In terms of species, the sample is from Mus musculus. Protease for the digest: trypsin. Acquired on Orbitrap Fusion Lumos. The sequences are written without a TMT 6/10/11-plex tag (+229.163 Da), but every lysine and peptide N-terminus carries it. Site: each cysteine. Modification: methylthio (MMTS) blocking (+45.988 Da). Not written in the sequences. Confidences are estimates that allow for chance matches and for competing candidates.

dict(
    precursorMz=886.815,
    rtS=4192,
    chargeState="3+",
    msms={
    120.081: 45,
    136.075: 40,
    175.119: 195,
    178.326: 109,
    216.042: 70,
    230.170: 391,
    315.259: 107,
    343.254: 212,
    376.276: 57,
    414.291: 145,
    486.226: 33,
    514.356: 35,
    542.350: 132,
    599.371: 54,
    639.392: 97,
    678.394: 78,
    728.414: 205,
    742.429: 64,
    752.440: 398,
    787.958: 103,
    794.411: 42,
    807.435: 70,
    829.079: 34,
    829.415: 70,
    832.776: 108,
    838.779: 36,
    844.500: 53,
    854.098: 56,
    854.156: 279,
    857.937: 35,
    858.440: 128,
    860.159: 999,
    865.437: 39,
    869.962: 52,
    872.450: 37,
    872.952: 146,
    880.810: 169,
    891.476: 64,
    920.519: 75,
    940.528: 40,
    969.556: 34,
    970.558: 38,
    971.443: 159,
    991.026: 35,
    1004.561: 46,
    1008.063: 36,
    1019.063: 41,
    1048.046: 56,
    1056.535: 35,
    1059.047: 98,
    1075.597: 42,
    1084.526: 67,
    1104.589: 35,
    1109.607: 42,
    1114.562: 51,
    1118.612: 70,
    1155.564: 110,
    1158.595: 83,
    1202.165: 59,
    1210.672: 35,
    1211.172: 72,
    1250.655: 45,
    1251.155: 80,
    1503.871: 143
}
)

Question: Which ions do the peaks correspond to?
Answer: imm(Y) (136.075); y1 (175.119); imm(Y(ph)) (216.042); whole tag (230.170); a1 (315.259); b1 (343.254); b2 (414.291); a3 (514.356); b3 (542.350); b4 (599.371); y8++ (639.392); y5 (678.394); b5 (728.414); y10++ (752.440); y11++ (787.958); y6 (807.435); y12++ (844.500); p-H3PO4+++ (854.156); b11++ (869.962); p-H2O+++ (880.810); y7 (920.519); PEKIEN internal (940.528); b6 (971.443); b13++ (991.026); b14++ (1048.046); a7 (1056.535); y15++ (1059.047); b7 (1084.526); b15++ (1104.589); y16-NH3++ (1114.562); b8 (1155.564); y17++ (1158.595); y10 (1503.871)

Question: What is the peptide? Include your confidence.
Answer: LAQGEY[Phospho]IAPEKIENIYLR
Estimated confidence: 99%
Close rivals: none

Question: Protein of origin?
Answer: Long-chain-fatty-acid--CoA ligase 1 (Acsl1, P41216), residues 563 to 580.